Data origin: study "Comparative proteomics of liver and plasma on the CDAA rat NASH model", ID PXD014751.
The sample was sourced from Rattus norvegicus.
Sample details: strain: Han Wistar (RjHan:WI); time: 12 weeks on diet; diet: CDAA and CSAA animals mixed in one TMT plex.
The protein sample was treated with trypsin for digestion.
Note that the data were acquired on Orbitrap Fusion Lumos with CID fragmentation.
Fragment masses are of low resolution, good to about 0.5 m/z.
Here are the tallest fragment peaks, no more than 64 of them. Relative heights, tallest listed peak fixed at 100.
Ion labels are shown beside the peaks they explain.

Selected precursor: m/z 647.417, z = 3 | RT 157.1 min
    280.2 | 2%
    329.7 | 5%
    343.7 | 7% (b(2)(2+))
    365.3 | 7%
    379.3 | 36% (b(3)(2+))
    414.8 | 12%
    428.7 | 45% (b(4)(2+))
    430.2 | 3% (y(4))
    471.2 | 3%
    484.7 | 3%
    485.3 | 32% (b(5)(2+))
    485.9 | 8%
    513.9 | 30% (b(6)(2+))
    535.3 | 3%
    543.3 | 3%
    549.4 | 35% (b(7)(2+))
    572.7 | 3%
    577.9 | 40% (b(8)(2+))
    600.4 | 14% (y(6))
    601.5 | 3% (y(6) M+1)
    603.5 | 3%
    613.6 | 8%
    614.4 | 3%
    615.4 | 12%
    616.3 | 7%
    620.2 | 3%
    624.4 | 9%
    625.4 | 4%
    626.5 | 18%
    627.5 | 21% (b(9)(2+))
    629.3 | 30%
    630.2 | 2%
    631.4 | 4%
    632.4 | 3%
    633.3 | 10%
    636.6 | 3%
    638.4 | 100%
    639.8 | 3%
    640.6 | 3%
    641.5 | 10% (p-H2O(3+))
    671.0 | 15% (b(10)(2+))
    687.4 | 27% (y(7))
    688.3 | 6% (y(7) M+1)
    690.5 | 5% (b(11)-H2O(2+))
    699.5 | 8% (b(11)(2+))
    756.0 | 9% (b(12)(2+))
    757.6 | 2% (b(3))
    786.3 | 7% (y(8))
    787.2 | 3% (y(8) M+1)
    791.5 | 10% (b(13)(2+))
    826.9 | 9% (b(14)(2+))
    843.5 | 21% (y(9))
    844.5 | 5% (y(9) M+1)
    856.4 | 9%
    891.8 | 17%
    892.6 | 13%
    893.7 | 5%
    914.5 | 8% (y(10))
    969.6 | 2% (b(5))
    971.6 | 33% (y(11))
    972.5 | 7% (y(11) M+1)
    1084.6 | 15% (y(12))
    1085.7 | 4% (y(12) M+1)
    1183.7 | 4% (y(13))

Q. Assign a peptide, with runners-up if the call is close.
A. (tmt)-K(tmt)VAVIGAGVSGLAAIR
Estimated confidence: 99%

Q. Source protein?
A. Flavin-containing monooxygenase 3 (Fmo3, Q9EQ76), residues 4 to 19.

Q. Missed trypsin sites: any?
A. 1 (after K1).

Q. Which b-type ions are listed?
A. b2, b3, b4, b5, b6, b7, b8, b9, b10, b11, b12, b13 and b14.